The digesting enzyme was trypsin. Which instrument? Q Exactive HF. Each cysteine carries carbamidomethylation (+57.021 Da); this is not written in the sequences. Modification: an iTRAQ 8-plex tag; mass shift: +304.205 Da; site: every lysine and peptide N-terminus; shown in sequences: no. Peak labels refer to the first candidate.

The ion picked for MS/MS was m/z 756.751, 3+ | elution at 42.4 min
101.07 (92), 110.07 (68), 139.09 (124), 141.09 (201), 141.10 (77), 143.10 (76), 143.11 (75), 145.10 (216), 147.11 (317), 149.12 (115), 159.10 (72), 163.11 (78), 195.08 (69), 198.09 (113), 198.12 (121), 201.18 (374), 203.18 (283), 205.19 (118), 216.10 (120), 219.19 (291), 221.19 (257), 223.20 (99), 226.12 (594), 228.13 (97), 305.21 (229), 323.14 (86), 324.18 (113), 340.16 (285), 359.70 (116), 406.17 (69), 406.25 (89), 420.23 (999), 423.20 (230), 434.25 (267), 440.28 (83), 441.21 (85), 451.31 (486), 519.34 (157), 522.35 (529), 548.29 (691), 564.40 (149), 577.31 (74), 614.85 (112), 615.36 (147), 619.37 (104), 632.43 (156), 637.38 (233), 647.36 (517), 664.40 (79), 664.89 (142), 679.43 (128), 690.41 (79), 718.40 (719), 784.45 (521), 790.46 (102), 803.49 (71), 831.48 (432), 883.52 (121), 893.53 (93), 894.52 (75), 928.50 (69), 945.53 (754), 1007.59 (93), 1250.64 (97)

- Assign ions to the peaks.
  imm. Q: 101.07
internal-NT-H2O: 198.09
internal-PQ-CO: 198.12
internal-NT: 216.10
internal-PQ: 226.12
internal-QV: 228.13
tag ion: 305.21
internal-NPQ: 340.16
b1: 420.23
internal-PQNT: 441.21
y1: 451.31
y2: 522.35
b2: 548.29
a3: 619.37
y3: 637.38
b3: 647.36
a4: 690.41
b4: 718.40
y4: 784.45
a5: 803.49
b5: 831.48
y5: 883.52
b6-NH3: 928.50
b6: 945.53

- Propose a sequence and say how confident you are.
  * N[Deamidated]QVALNPQNTVFDAK, very high, 99%

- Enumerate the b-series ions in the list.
  b1, b2, b3, b4, b5 and b6.

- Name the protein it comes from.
  Heat shock protein 70 (HSP70, H2DGR1), residues 57 to 71 (not unique: other genes encoding it, 3).